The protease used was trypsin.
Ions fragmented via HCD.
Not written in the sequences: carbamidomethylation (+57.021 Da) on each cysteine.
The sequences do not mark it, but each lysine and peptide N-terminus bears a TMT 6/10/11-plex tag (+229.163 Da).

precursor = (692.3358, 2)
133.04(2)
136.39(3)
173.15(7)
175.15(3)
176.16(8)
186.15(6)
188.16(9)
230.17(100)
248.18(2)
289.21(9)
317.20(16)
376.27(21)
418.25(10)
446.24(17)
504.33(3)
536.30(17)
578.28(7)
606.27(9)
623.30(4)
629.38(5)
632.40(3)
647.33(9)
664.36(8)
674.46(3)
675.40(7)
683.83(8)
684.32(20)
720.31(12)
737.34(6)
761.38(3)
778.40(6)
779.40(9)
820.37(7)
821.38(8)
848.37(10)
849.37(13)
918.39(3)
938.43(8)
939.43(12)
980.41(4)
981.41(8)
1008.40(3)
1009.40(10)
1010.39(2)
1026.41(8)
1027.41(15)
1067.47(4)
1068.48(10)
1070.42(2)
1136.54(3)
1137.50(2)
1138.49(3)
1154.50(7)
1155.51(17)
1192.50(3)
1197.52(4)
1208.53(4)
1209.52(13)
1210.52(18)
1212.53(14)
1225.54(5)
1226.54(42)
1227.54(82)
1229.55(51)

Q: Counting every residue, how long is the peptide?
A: 7 residues.

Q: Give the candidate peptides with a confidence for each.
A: SECNQCK
Est. probability: 0.99
Close rivals: n/a

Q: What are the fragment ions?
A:
376.27  y1
536.30  y2
664.36  y3
778.40  y4
938.43  y5
1067.47  y6
317.20  b1
446.24  b2
606.27  b3
720.31  b4
848.37  b5
1008.40  b6
647.33  y3-NH3
761.38  y4-NH3
289.21  a1
418.25  a2
578.28  a3
820.37  a5
980.41  a6
133.04  imm C(cam)
230.17  cleaved tag

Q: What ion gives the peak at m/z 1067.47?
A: The identity of the m/z 1067.47 peak is y6: the last 6 residues (ECNQCK), charge 1+.

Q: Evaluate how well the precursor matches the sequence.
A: The theoretical value, m/z 692.3417, yields a relative error of -8.5 ppm.

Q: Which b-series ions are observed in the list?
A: b1, b2, b3, b4, b5 and b6.